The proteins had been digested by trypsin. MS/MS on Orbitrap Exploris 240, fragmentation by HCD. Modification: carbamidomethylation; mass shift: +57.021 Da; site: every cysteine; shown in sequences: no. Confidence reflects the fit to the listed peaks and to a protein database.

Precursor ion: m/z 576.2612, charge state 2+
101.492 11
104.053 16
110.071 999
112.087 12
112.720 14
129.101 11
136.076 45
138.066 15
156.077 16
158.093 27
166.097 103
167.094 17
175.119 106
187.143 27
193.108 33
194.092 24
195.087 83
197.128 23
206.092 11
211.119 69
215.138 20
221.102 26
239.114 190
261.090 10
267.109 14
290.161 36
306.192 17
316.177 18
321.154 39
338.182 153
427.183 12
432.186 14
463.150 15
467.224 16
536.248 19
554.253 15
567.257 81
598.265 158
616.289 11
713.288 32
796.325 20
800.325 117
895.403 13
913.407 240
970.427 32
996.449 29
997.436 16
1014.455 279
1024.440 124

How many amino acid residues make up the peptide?
Peptide length = 9 residues.

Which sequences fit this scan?
HTLSDMEYR
How sure: high, 99%
Not ruled out: nothing close

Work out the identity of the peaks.
| m/z | ion |
|---|---|
| 104.05 | imm(M) |
| 110.07 | imm(H) |
| 112.09 | imm(R-NH3) |
| 136.08 | imm(Y) |
| 158.09 | y1-NH3 |
| 175.12 | y1 |
| 187.14 | int TL-CO |
| 197.13 | int TL-H2O |
| 211.12 | a2 |
| 215.14 | int TL |
| 221.10 | b2-H2O |
| 239.11 | b2 |
| 261.09 | int ME |
| 321.15 | y2-NH3 |
| 338.18 | y2 |
| 463.15 | int SDME |
| 467.22 | y3 |
| 536.25 | b5-H2O |
| 554.25 | b5 |
| 567.26 | prec-H2O 2+ |
| 598.27 | y4 |
| 713.29 | y5 |
| 796.33 | b7-H2O |
| 800.33 | y6 |
| 895.40 | y7-H2O |
| 913.41 | y7 |
| 996.45 | y8-H2O |
| 997.44 | y8-NH3 |
| 1014.46 | y8 |

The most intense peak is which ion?
The m/z 110.071 peak is imm(H), meaning the immonium ion of histidine.